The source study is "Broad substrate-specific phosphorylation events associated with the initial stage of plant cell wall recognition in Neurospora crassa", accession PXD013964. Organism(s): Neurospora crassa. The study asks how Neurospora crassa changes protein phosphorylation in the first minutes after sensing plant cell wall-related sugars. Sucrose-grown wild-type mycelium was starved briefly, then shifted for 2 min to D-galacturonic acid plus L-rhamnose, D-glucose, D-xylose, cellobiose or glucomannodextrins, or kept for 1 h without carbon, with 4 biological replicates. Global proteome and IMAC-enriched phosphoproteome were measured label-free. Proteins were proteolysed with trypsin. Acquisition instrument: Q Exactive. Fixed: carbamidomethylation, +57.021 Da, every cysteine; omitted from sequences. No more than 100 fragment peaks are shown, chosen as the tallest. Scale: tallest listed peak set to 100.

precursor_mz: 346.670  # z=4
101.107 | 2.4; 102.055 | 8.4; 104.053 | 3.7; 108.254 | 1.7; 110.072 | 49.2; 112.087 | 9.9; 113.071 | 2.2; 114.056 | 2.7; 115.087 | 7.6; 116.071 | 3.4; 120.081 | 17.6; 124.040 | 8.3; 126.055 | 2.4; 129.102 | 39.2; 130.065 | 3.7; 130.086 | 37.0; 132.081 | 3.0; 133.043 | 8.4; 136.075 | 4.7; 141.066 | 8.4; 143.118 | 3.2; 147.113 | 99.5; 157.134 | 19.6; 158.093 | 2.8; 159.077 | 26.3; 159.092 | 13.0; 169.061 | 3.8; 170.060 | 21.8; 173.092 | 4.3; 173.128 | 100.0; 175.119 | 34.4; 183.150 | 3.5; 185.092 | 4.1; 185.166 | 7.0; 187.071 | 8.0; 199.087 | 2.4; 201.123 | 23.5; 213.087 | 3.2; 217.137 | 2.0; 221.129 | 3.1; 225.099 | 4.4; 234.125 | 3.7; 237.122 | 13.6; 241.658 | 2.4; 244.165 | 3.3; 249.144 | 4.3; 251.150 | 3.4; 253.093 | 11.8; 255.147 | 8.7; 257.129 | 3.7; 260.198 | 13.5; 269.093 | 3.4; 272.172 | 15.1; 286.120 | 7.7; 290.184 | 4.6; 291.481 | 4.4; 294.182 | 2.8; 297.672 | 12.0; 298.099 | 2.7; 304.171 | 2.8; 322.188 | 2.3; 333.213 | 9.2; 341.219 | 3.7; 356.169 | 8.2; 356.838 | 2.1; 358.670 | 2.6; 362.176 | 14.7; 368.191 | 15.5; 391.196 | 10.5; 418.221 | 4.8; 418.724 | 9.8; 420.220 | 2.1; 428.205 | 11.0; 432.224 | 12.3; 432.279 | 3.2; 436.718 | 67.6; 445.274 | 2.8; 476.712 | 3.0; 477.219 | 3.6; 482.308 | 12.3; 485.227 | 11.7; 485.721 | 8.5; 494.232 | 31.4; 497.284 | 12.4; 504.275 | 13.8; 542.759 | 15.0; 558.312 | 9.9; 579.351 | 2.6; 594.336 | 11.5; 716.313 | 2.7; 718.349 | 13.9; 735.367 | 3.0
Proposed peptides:
1. DAIPDHCFRPR | very strong
Calculated mass: 1382.6514 Da | Matched intensity: 36% | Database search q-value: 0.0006 | Source protein: Bifunctional D12/D15 fatty acid desaturase (NCU09497, Q7S008) | Residues: 56-66 | Protein's organism: Neurospora crassa | Order not shown by the fragments: D1-A2, C7-R9
Interpreted peaks:
* 110.072 = imm(H)
* 112.087 = imm(R-NH3)
* 120.081 = imm(F)
* 133.043 = imm(C(cam))
* 158.093 = y1-NH3
* 159.077 = a2
* 169.061 = b2-H2O
* 175.119 = y1
* 187.071 = b2
* 255.147 = y2-NH3
* 272.172 = y2
* 291.481 = y6+++
* 362.176 = y8+++
* 368.191 = y5++
* 428.205 = y6-NH3++
* 436.718 = y6++
* 485.227 = y7-H2O++
* 485.721 = y7-NH3++
* 494.232 = y7++
* 542.759 = y8++
* 558.312 = y4-NH3
* 718.349 = y5-NH3
* 735.367 = y5